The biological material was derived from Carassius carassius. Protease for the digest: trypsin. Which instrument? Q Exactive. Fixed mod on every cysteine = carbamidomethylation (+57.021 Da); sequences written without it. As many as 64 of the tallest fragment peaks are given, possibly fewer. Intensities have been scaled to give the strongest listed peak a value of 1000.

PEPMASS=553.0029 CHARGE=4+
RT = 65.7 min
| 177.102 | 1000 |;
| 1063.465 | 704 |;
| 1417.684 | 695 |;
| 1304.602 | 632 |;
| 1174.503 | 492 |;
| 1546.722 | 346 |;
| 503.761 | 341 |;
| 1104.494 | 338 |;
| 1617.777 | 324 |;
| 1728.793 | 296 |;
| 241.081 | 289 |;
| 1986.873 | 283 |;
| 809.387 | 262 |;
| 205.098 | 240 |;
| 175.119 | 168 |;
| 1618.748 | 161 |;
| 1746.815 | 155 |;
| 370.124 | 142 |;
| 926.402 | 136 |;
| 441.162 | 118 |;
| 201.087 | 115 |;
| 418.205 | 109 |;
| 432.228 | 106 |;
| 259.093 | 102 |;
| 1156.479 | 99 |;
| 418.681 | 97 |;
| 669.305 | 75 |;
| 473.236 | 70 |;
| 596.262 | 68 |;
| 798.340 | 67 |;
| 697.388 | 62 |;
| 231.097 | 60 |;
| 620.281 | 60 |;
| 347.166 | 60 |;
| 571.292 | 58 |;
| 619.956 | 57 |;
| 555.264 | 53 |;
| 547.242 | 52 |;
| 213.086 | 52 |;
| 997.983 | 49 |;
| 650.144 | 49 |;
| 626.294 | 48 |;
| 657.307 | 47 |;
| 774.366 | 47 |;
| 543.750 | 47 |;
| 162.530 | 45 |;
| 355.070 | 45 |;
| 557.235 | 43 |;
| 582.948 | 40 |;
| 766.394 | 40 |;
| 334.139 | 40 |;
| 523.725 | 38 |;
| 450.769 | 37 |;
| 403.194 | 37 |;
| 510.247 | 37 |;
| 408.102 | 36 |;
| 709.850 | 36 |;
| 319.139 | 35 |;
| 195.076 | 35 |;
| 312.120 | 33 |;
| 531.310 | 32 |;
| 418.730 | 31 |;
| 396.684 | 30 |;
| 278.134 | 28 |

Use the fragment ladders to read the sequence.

Neutral precursor mass: 2207.982 Da, from m/z 553.0029 at charge 4+.

Series: y; read from: C-terminus; start: water plus a proton (19.018):
y1 175.119: +156.101 = R
y3 347.166: +172.047 = a gap consistent with D + G
y4 418.205: +71.039 = A
y5 555.264: +137.059 = H
y6 669.305: +114.041 = N
y7 798.340: +129.035 = E
y8 926.402: +128.062 = Q
y9 1063.465: +137.063 = H
y11 1304.602: +241.137 = a gap consistent with L/I + Q
y12 1417.684: +113.082 = L/I
y13 1546.722: +129.038 = E
y14 1617.777: +71.055 = A
y15 1746.815: +129.038 = E
Difference between MH+ and the last y ion: 462.17 = a gap of unknown composition

b ladder (N-terminus first), start = proton (1.007):
b2 205.098: +204.091 = a gap consistent with F + G
b3 334.139: +129.041 = E

The complement of y 1746.815 lies 129.04 from b 334.139: E

Sequence with mass gaps: {204.091}EEEAEL{241.137}HQENHA{172.047}R. Each L may be isoleucine.

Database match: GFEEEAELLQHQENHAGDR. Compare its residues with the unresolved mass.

The gap of 204.091 is GF, calculated 204.090.
The gap of 241.137 is LQ, calculated 241.143.
The gap of 172.047 is GD, calculated 172.048.
The whole peptide comes to 2207.983 Da, against 2207.982 measured.

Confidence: 99%
Marked peaks:
mz,ion
177.102,a2
1063.465,y9
1417.684,y12
1304.602,y11
1174.503,y10-NH3
1546.722,y13
1617.777,y14
1728.793,y15-H2O
241.081,internal-EE-H2O
1986.873,y17-H2O
809.387,y14++
205.098,b2
175.119,y1
1746.815,y15
926.402,y8
201.087,internal-EA
418.205,y4
259.093,internal-EE
669.305,y6
473.236,y12+++
596.262,y10++
798.340,y7
231.097,internal-EE-CO
347.166,y3
555.264,y5
582.948,y15+++
334.139,b3
523.725,y9-NH3++
278.134,y5++